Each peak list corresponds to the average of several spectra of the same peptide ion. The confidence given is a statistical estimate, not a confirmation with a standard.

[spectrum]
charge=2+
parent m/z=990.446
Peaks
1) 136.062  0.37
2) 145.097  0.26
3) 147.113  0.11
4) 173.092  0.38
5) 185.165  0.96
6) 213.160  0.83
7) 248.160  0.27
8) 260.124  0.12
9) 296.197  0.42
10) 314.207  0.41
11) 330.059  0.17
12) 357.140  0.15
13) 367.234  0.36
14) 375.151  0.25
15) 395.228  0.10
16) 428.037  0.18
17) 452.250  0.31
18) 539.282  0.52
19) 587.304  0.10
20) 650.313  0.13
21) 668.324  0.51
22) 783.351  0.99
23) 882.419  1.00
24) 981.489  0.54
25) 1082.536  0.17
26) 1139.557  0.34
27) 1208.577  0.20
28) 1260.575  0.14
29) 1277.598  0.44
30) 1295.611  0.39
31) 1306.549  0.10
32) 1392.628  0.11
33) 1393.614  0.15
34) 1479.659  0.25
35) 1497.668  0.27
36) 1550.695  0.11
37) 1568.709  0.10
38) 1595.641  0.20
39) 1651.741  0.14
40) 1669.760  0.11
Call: VITASDSS(ph)GTVVDESGFTK
Confidence: high, 98%
Elemental formula: C80H131N20O36P; Theoretical neutral mass: 1978.8772 Da; Share of listed intensity explained: 83%; Bond coverage: 16 of 18; Protein match: NADP-specific glutamate dehydrogenase (gdhA, P00370); Protein positions: 258-276; Organism: Escherichia coli; Order not fixed by the main ion series: V1-I2, S5-D6
Labelled peaks: 145.10 [internal TA-CO]; 147.11 [y1]; 173.09 [internal TA]; 185.17 [a2]; 213.16 [b2]; 248.16 [y2]; 260.12 [internal TAS]; 296.20 [b3-H2O]; 314.21 [b3]; 367.23 [b4-H2O]; 375.15 [internal TASD]; 395.23 [y3]; 452.25 [y4]; 539.28 [y5]; 587.30 [b6]; 650.31 [y6-H2O]; 668.32 [y6]; 783.35 [y7]; 882.42 [y8]; 981.49 [y9]; 1082.54 [y10]; 1139.56 [y11]; 1208.58 [y12-H3PO4]; 1295.61 [y13-H3PO4]; 1306.55 [y12]; 1497.67 [y15-H3PO4]; 1568.71 [y16-H3PO4]; 1595.64 [y15]; 1669.76 [y17-H3PO4]

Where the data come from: The sample analysed here came from Escherichia coli. Dissociation method: HCD.